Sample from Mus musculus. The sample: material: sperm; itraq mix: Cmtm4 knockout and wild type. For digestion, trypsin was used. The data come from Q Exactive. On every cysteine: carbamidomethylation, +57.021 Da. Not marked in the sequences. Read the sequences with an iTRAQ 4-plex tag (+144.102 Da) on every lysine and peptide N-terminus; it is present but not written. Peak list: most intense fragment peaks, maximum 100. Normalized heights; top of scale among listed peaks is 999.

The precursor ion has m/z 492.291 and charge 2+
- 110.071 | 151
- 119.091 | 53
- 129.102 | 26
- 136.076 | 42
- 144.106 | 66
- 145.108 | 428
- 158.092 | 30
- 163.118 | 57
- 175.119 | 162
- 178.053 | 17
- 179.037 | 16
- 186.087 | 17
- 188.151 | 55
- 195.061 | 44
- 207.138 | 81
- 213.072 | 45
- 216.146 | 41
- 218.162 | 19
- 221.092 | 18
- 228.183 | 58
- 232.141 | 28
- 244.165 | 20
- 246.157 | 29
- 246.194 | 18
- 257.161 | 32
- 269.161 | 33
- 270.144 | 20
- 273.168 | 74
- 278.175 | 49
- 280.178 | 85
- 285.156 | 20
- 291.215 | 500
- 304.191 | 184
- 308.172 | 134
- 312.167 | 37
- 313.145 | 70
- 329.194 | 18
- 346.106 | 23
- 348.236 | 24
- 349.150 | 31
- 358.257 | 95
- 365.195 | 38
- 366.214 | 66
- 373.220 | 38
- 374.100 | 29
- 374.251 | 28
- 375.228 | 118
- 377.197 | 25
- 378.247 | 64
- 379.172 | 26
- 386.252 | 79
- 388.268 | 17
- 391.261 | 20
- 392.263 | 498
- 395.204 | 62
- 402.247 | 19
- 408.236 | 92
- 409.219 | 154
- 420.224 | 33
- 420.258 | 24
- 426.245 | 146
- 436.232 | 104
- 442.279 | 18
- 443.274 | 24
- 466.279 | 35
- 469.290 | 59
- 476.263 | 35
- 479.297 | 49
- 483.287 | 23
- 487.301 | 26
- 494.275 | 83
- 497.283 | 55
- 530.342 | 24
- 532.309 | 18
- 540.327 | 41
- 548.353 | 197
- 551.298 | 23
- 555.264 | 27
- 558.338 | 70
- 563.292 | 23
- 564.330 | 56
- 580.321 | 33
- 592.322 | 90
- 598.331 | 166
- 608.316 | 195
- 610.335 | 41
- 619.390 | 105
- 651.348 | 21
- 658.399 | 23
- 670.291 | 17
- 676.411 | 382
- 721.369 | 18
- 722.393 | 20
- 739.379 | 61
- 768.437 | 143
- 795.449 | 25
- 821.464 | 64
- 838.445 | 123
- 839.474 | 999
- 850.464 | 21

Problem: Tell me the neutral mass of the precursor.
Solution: 982.567 Da, where the mass equals 2 times (m/z − 1.00728).

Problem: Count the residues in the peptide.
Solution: 7 residues in total.

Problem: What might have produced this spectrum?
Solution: YGAGVTK
Conf.: fairly confident

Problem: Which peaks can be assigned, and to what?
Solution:
ion	m/z
immonium Y	136.08
intact tag	145.11
int GAG	186.09
a1	280.18
int GAGV	285.16
y1	291.22
b1	308.17
b2	365.20
y2-H2O	374.25
y2	392.26
a3	408.24
b3	436.23
parent-H2O^2	483.29
y4-H2O	530.34
y4	548.35
a5	564.33
b5	592.32
y5	619.39
y6-H2O	658.40
y6	676.41

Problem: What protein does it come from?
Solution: Hydroxyacid-oxoacid transhydrogenase, mitochondrial (Adhfe1, Q8R0N6), residues 54 to 60.

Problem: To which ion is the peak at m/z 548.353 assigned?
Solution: Identity of m/z 548.353: y4 - the last 4 residues (GVTK), charge 1+.

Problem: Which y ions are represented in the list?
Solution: y1, y2, y4, y5 and y6.

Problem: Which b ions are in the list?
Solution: b1, b2, b3 and b5.